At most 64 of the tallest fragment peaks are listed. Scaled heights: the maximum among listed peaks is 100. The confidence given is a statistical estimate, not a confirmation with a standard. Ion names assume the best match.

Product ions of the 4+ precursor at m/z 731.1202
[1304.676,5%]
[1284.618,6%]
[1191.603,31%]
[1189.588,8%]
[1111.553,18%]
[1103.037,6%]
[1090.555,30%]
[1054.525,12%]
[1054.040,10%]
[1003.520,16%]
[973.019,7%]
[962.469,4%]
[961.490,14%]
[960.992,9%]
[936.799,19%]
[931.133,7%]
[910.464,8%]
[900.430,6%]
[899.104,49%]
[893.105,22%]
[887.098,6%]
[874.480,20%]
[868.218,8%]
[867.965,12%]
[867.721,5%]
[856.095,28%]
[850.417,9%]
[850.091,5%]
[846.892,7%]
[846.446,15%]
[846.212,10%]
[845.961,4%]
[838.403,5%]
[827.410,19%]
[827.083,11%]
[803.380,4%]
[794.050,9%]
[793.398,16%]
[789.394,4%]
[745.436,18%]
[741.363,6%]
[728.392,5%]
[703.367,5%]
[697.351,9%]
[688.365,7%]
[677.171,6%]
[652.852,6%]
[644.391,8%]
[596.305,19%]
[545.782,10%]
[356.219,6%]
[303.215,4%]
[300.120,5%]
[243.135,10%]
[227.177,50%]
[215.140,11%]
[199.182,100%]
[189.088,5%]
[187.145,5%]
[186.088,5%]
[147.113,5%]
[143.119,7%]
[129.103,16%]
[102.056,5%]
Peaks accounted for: y1 +K = 147.113, y2 +R = 303.215, y5 +NNI = 644.391, y6 +T = 745.436, y7 +E = 874.480, y8 +E = 1003.520, y9 +S = 1090.555, y9^2 = 545.782, y10 +T = 1191.603, y10^2 = 596.305, y11 +L = 1304.676, y11^2 = 652.852, y12^2 +A = 688.365, y14^2 +SD = 789.394, y16^2 +KN = 910.464, y17^2 +T = 960.992, y18^2 +W = 1054.040, y19^2 +D = 1111.553, y19^3 = 741.363, y21^2 +GV = 1189.588, y21^3 = 793.398, y22^3 +T = 827.083, y23^3 +S = 856.095, y24^3 +E = 899.104, y25^3 +L = 936.799, b2 +IL = 227.177, b3 +E = 356.219, y1-H2O = 129.103, y19-NH3^2 = 1103.037, a2 = 199.182, int(LT-CO) = 187.145, int(ST) = 189.088, int(LT) = 215.140, int(LE) = 243.135, immonium E = 102.056, y17^2 iso1 = 961.490
Peptide: ILESTGVDWTKNSDALTSEETNNIRK [99%]
Calculated monoisotopic mass: 2920.4414 Da
Mass error: +3.5 ppm
Bonds covered: 20 of 25
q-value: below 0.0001
Protein: Small ribosomal subunit protein uS13 (rpsM, A0A4P6HQJ0)
Residues: 33-58
Precursor neutral mass: 2920.452 Da
Order taken from the database: G6-V7, K11-N12, S13-D14, N22-I24

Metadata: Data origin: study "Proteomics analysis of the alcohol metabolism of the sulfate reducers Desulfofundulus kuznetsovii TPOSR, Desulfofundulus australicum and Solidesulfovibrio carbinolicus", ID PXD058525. Conditions of this sample: material: cells; genotype: wild type; treatment: electron donor: methanol; dose: 20 mM; medium: sulfate basal medium with cobalt and vitamin B12; time: mid-exponential phase. Digestion of the proteins employed trypsin. How were the spectra acquired? On Orbitrap Exploris 480, using HCD.